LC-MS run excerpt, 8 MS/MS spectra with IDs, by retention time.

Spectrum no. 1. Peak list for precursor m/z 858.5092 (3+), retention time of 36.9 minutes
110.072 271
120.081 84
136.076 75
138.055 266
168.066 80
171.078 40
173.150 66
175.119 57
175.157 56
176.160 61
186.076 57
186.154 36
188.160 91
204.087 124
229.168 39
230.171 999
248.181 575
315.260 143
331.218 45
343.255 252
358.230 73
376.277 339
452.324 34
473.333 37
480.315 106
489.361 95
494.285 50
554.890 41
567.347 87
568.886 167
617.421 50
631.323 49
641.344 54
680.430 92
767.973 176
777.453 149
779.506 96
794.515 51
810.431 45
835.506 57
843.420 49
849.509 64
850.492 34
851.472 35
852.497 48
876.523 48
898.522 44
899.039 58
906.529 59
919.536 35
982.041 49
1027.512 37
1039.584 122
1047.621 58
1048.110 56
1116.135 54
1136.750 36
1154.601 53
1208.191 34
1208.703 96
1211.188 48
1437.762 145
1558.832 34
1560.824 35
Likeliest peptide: (+229.16)-LHSLVK(+229.16)PSVDYVC(+57.02)QLK(+229.16) 99%
Explained intensity: 57% | Backbone bonds with an ion: 13 of 15 | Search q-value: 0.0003 | Neutral mass: 2572.506 Da
Annotation:
110.072 271 imm. H
120.081 84 ?
136.076 75 imm. Y
138.055 266 ?
168.066 80 ?
171.078 40 ?
173.150 66 ?
175.119 57 ?
175.157 56 ?
176.160 61 ?
186.076 57 ?
186.154 36 ?
188.160 91 ?
204.087 124 ?
229.168 39 ?
230.171 999 tag ion
248.181 575 ?
315.260 143 a1+
331.218 45 ?
343.255 252 b1+
358.230 73 ?
376.277 339 y1+
452.324 34 a2+
473.333 37 ?
480.315 106 b2+
489.361 95 y2+
494.285 50 ?
554.890 41 ?
567.347 87 b3+
568.886 167 b6++
617.421 50 y3+
631.323 49 ?
641.344 54 ?
680.430 92 b4+
767.973 176 b10++
777.453 149 y4+
779.506 96 b5+
794.515 51 ?
810.431 45 ?
835.506 57 ?
843.420 49 ?
849.509 64 b11++
850.492 34 ?
851.472 35 ?
852.497 48 precursor-H2O+++
876.523 48 y5+
898.522 44 ?
899.039 58 b12++
906.529 59 ?
919.536 35 ?
982.041 49 ?
1027.512 37 ?
1039.584 122 y6+
1047.621 58 ?
1048.110 56 ?
1116.135 54 y15++
1136.750 36 b6+
1154.601 53 y7+
1208.191 34 ?
1208.703 96 ?
1211.188 48 ?
1437.762 145 y10+
1558.832 34 ?
1560.824 35 ?

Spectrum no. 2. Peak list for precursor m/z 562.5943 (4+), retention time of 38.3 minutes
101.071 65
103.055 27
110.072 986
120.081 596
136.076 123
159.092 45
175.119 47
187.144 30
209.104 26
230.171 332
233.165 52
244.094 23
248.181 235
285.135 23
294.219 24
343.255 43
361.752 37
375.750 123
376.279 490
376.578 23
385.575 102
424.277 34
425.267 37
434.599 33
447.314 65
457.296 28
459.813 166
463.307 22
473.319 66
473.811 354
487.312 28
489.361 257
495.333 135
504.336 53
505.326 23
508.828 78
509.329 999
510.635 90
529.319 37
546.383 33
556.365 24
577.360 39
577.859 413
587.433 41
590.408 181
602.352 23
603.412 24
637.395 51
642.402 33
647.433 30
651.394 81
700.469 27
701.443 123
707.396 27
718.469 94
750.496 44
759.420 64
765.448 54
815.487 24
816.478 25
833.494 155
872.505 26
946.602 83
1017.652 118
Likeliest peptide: (+229.16)-K(+229.16)YPVAHFIDQTLK(+229.16) 99%
Explained intensity: 77% | Backbone bonds with an ion: 12 of 12 | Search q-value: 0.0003 | Neutral mass: 2246.348 Da
Annotation:
101.071 65 imm. Q
103.055 27 ?
110.072 986 imm. H
120.081 596 imm. F
136.076 123 imm. Y
159.092 45 ?
175.119 47 ?
187.144 30 ?
209.104 26 internal AH
230.171 332 tag ion
233.165 52 ?
244.094 23 internal DQ
248.181 235 ?
285.135 23 internal HF
294.219 24 b1++
343.255 43 ?
361.752 37 ?
375.750 123 b2++
376.279 490 y1+
376.578 23 ?
385.575 102 b6+++
424.277 34 b3++
425.267 37 ?
434.599 33 b7+++
447.314 65 ?
457.296 28 ?
459.813 166 ?
463.307 22 ?
473.319 66 ?
473.811 354 b4++
487.312 28 ?
489.361 257 y2+
495.333 135 ?
504.336 53 ?
505.326 23 ?
508.828 78 ?
509.329 999 b5++
510.635 90 b9+++
529.319 37 ?
546.383 33 ?
556.365 24 ?
577.360 39 ?
577.859 413 b6++
587.433 41 b1+
590.408 181 y3+
602.352 23 ?
603.412 24 ?
637.395 51 ?
642.402 33 ?
647.433 30 ?
651.394 81 b7++
700.469 27 ?
701.443 123 y4-NH3+
707.396 27 ?
718.469 94 y4+
750.496 44 b2+
759.420 64 ?
765.448 54 b9++
815.487 24 y5-H2O+
816.478 25 ?
833.494 155 y5+
872.505 26 ?
946.602 83 ?
1017.652 118 b5+

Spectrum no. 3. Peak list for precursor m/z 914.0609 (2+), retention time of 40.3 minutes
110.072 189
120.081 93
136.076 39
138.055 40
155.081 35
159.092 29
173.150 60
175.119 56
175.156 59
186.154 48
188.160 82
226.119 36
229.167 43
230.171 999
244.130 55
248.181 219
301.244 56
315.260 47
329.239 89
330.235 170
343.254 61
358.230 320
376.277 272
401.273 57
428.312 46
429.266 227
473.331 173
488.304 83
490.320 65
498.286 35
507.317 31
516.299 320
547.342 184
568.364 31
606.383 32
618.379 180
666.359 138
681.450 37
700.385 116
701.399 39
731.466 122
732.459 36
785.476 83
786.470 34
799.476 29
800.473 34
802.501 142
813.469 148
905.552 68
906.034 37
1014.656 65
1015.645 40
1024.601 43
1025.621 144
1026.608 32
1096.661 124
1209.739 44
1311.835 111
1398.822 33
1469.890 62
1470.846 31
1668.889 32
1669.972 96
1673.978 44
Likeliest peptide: (+229.16)-QASPSIVIALAGNK(+229.16) 99%
Explained intensity: 63% | Backbone bonds with an ion: 11 of 13 | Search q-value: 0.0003 | Neutral mass: 1826.107 Da
Annotation:
110.072 189 ?
120.081 93 ?
136.076 39 ?
138.055 40 ?
155.081 35 ?
159.092 29 ?
173.150 60 ?
175.119 56 ?
175.156 59 ?
186.154 48 ?
188.160 82 ?
226.119 36 ?
229.167 43 ?
230.171 999 tag ion
244.130 55 ?
248.181 219 ?
301.244 56 ?
315.260 47 ?
329.239 89 ?
330.235 170 a1+
343.254 61 ?
358.230 320 b1+
376.277 272 y1+
401.273 57 a2+
428.312 46 ?
429.266 227 b2+
473.331 173 ?
488.304 83 a3+
490.320 65 y2+
498.286 35 b3-H2O+
507.317 31 ?
516.299 320 b3+
547.342 184 y3+
568.364 31 ?
606.383 32 ?
618.379 180 y4+
666.359 138 ?
681.450 37 ?
700.385 116 b5+
701.399 39 ?
731.466 122 y5+
732.459 36 ?
785.476 83 y6-NH3+
786.470 34 ?
799.476 29 ?
800.473 34 ?
802.501 142 y6+
813.469 148 b6+
905.552 68 precursor-NH3++
906.034 37 ?
1014.656 65 y8+
1015.645 40 ?
1024.601 43 ?
1025.621 144 b8+
1026.608 32 ?
1096.661 124 b9+
1209.739 44 b10+
1311.835 111 y11+
1398.822 33 ?
1469.890 62 y13+
1470.846 31 ?
1668.889 32 ?
1669.972 96 ?
1673.978 44 ?

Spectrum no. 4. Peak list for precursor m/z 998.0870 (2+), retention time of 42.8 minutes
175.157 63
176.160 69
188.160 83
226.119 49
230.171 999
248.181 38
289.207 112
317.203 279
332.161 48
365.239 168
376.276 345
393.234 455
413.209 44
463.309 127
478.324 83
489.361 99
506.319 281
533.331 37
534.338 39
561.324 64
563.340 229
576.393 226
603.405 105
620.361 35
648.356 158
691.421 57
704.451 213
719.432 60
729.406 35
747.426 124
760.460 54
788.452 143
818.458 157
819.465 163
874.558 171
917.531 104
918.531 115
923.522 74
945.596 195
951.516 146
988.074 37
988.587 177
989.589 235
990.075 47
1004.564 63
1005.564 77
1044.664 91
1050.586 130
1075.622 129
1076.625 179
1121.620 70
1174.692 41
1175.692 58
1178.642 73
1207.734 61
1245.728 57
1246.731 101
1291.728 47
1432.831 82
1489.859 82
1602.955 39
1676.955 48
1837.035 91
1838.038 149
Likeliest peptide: (+229.16)-YLGPQYVAGITNLK(+229.16) 99%
Explained intensity: 55% | Backbone bonds with an ion: 12 of 13 | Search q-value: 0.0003 | Neutral mass: 1994.159 Da
Annotation:
175.157 63 ?
176.160 69 ?
188.160 83 ?
226.119 49 internal PQ
230.171 999 tag ion
248.181 38 ?
289.207 112 ?
317.203 279 ?
332.161 48 ?
365.239 168 a1+
376.276 345 y1+
393.234 455 b1+
413.209 44 ?
463.309 127 ?
478.324 83 a2+
489.361 99 y2+
506.319 281 b2+
533.331 37 ?
534.338 39 ?
561.324 64 ?
563.340 229 b3+
576.393 226 ?
603.405 105 y3+
620.361 35 ?
648.356 158 ?
691.421 57 ?
704.451 213 y4+
719.432 60 ?
729.406 35 ?
747.426 124 ?
760.460 54 a5+
788.452 143 b5+
818.458 157 ?
819.465 163 ?
874.558 171 y6+
917.531 104 ?
918.531 115 ?
923.522 74 a6+
945.596 195 y7+
951.516 146 b6+
988.074 37 ?
988.587 177 ?
989.589 235 ?
990.075 47 ?
1004.564 63 ?
1005.564 77 ?
1044.664 91 y8+
1050.586 130 b7+
1075.622 129 ?
1076.625 179 ?
1121.620 70 b8+
1174.692 41 ?
1175.692 58 ?
1178.642 73 b9+
1207.734 61 y9+
1245.728 57 ?
1246.731 101 ?
1291.728 47 b10+
1432.831 82 y11+
1489.859 82 y12+
1602.955 39 y13+
1676.955 48 ?
1837.035 91 ?
1838.038 149 ?

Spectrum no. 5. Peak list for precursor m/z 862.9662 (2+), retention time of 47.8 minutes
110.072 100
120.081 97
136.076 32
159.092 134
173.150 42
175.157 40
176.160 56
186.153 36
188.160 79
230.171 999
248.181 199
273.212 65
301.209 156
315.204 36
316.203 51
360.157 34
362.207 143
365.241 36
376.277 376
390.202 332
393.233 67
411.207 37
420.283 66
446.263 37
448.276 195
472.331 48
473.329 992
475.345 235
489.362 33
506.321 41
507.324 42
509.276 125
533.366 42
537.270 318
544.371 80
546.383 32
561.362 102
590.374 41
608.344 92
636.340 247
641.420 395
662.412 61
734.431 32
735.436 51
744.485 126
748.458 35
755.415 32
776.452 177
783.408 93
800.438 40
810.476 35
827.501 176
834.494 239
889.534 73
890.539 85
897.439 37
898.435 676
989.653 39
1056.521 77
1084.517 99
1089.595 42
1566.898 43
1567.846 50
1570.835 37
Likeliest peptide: (+229.16)-C(+57.02)FVFDWPAPK(+229.16) 99%
Explained intensity: 64% | Backbone bonds with an ion: 9 of 9 | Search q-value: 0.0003 | Neutral mass: 1723.918 Da
Annotation:
110.072 100 ?
120.081 97 imm. F
136.076 32 ?
159.092 134 imm. W
173.150 42 ?
175.157 40 ?
176.160 56 ?
186.153 36 ?
188.160 79 ?
230.171 999 tag ion
248.181 199 ?
273.212 65 ?
301.209 156 ?
315.204 36 ?
316.203 51 ?
360.157 34 ?
362.207 143 a1+
365.241 36 ?
376.277 376 y1+
390.202 332 b1+
393.233 67 ?
411.207 37 ?
420.283 66 ?
446.263 37 ?
448.276 195 ?
472.331 48 ?
473.329 992 y2+
475.345 235 ?
489.362 33 ?
506.321 41 ?
507.324 42 ?
509.276 125 a2+
533.366 42 ?
537.270 318 b2+
544.371 80 y3+
546.383 32 ?
561.362 102 ?
590.374 41 ?
608.344 92 a3+
636.340 247 b3+
641.420 395 y4+
662.412 61 ?
734.431 32 ?
735.436 51 ?
744.485 126 ?
748.458 35 ?
755.415 32 a4+
776.452 177 ?
783.408 93 b4+
800.438 40 ?
810.476 35 y5-NH3+
827.501 176 y5+
834.494 239 ?
889.534 73 ?
890.539 85 ?
897.439 37 ?
898.435 676 b5+
989.653 39 ?
1056.521 77 a6+
1084.517 99 b6+
1089.595 42 y7+
1566.898 43 ?
1567.846 50 ?
1570.835 37 ?

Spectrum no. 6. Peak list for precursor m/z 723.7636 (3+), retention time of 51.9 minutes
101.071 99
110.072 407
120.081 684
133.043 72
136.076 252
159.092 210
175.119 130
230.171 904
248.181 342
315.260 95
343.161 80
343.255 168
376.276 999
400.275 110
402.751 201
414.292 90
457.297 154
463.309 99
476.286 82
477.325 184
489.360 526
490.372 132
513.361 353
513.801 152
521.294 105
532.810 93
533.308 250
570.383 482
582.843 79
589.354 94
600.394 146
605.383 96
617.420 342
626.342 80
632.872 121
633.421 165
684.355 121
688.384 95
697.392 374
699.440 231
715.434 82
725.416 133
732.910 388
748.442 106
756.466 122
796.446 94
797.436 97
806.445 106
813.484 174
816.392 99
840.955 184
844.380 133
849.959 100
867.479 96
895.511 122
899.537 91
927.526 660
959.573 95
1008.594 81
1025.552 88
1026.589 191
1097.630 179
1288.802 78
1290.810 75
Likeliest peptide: (+229.16)-LGIWGGNVALDNLQIK(+229.16) 99%
Explained intensity: 45% | Backbone bonds with an ion: 13 of 15 | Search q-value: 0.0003 | Neutral mass: 2168.269 Da
Annotation:
101.071 99 imm. Q
110.072 407 ?
120.081 684 ?
133.043 72 ?
136.076 252 ?
159.092 210 imm. W
175.119 130 ?
230.171 904 tag ion
248.181 342 ?
315.260 95 a1+
343.161 80 internal LDN
343.255 168 b1+
376.276 999 y1+
400.275 110 b2+
402.751 201 ?
414.292 90 ?
457.297 154 ?
463.309 99 ?
476.286 82 ?
477.325 184 ?
489.360 526 y2+
490.372 132 ?
513.361 353 b3+
513.801 152 ?
521.294 105 ?
532.810 93 ?
533.308 250 ?
570.383 482 ?
582.843 79 ?
589.354 94 ?
600.394 146 y3-NH3+
605.383 96 ?
617.420 342 y3+
626.342 80 ?
632.872 121 ?
633.421 165 ?
684.355 121 ?
688.384 95 ?
697.392 374 ?
699.440 231 b4+
715.434 82 ?
725.416 133 ?
732.910 388 ?
748.442 106 ?
756.466 122 b5+
796.446 94 ?
797.436 97 ?
806.445 106 ?
813.484 174 b6+
816.392 99 ?
840.955 184 ?
844.380 133 ?
849.959 100 ?
867.479 96 ?
895.511 122 ?
899.537 91 a7+
927.526 660 b7+
959.573 95 y6+
1008.594 81 ?
1025.552 88 ?
1026.589 191 b8+
1097.630 179 b9+
1288.802 78 ?
1290.810 75 ?

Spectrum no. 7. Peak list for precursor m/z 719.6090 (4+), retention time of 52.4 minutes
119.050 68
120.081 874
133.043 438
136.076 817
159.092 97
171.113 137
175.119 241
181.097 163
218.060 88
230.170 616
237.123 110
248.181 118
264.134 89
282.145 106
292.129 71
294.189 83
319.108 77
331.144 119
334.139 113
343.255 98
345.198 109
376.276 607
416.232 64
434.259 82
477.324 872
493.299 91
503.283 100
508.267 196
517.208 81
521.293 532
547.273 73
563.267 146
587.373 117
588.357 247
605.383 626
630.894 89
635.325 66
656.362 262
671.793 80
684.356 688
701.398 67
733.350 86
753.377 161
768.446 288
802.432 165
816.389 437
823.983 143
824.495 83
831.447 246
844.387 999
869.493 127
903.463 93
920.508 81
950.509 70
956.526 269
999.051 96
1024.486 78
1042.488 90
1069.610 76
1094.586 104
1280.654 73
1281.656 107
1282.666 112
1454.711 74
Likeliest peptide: (+229.16)-FGSYC(+57.02)PTTC(+57.02)GIADFLSTYQTK(+229.16) 99%
Explained intensity: 74% | Backbone bonds with an ion: 12 of 20 | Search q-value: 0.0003 | Neutral mass: 2874.407 Da
Annotation:
119.050 68 ?
120.081 874 imm. F
133.043 438 imm. C(cam)
136.076 817 imm. Y
159.092 97 ?
171.113 137 internal GI
175.119 241 ?
181.097 163 ?
218.060 88 internal C(+57.02)G
230.170 616 tag ion
237.123 110 ?
248.181 118 ?
264.134 89 internal YQ-CO
282.145 106 ?
292.129 71 internal YQ
294.189 83 y3-H2O++
319.108 77 internal TC(+57.02)G
331.144 119 internal C(+57.02)GI
334.139 113 internal ADF
343.255 98 ?
345.198 109 ?
376.276 607 y1+
416.232 64 ?
434.259 82 b2+
477.324 872 y2+
493.299 91 a3+
503.283 100 b3-H2O+
508.267 196 ?
517.208 81 internal PTTC(+57.02)G
521.293 532 b3+
547.273 73 ?
563.267 146 ?
587.373 117 y3-H2O+
588.357 247 y3-NH3+
605.383 626 y3+
630.894 89 ?
635.325 66 ?
656.362 262 a4+
671.793 80 ?
684.356 688 b4+
701.398 67 ?
733.350 86 ?
753.377 161 ?
768.446 288 y4+
802.432 165 ?
816.389 437 a5+
823.983 143 ?
824.495 83 ?
831.447 246 ?
844.387 999 b5+
869.493 127 y5+
903.463 93 ?
920.508 81 ?
950.509 70 ?
956.526 269 y6+
999.051 96 ?
1024.486 78 b7-H2O+
1042.488 90 b7+
1069.610 76 y7+
1094.586 104 ?
1280.654 73 ?
1281.656 107 ?
1282.666 112 ?
1454.711 74 ?

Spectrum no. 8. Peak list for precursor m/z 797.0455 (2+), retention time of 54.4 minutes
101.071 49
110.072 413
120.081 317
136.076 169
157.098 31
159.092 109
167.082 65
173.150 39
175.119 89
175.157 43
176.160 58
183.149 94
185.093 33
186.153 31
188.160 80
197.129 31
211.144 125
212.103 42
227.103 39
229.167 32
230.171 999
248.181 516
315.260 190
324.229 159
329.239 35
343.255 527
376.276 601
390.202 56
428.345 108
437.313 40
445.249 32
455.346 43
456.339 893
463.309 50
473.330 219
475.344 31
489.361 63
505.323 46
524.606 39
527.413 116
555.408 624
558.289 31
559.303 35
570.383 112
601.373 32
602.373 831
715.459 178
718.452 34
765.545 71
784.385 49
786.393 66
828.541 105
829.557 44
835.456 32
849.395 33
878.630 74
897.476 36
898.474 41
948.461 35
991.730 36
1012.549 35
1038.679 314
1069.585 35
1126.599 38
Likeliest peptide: (+229.16)-LLVPILLPEK(+229.16) 99%
Explained intensity: 64% | Backbone bonds with an ion: 8 of 9 | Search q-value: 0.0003 | Neutral mass: 1592.076 Da
Annotation:
101.071 49 ?
110.072 413 ?
120.081 317 ?
136.076 169 ?
157.098 31 ?
159.092 109 ?
167.082 65 ?
173.150 39 ?
175.119 89 ?
175.157 43 ?
176.160 58 ?
183.149 94 internal PI-CO
185.093 33 ?
186.153 31 ?
188.160 80 ?
197.129 31 internal VP
211.144 125 internal PI
212.103 42 ?
227.103 39 internal PE
229.167 32 ?
230.171 999 tag ion
248.181 516 ?
315.260 190 a1+
324.229 159 internal PIL
329.239 35 ?
343.255 527 b1+
376.276 601 y1+
390.202 56 ?
428.345 108 a2+
437.313 40 internal PILL
445.249 32 ?
455.346 43 ?
456.339 893 b2+
463.309 50 ?
473.330 219 ?
475.344 31 ?
489.361 63 ?
505.323 46 y2+
524.606 39 ?
527.413 116 a3+
555.408 624 b3+
558.289 31 ?
559.303 35 ?
570.383 112 ?
601.373 32 ?
602.373 831 y3+
715.459 178 y4+
718.452 34 ?
765.545 71 b5+
784.385 49 ?
786.393 66 ?
828.541 105 y5+
829.557 44 ?
835.456 32 ?
849.395 33 ?
878.630 74 b6+
897.476 36 ?
898.474 41 ?
948.461 35 ?
991.730 36 ?
1012.549 35 ?
1038.679 314 y7+
1069.585 35 ?
1126.599 38 ?

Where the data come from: Source species: Homo sapiens. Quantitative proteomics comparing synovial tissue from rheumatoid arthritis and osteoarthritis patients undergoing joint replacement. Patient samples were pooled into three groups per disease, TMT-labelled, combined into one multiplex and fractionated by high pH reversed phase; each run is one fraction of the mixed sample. Conditions of this sample: run type: fraction series; material: synovial tissue; mixed groups: rheumatoid arthritis pools and osteoarthritis pools; extract: high pH reversed-phase peptide fraction. Digest: trypsin. Spectra from Q Exactive, fragmentation method HCD.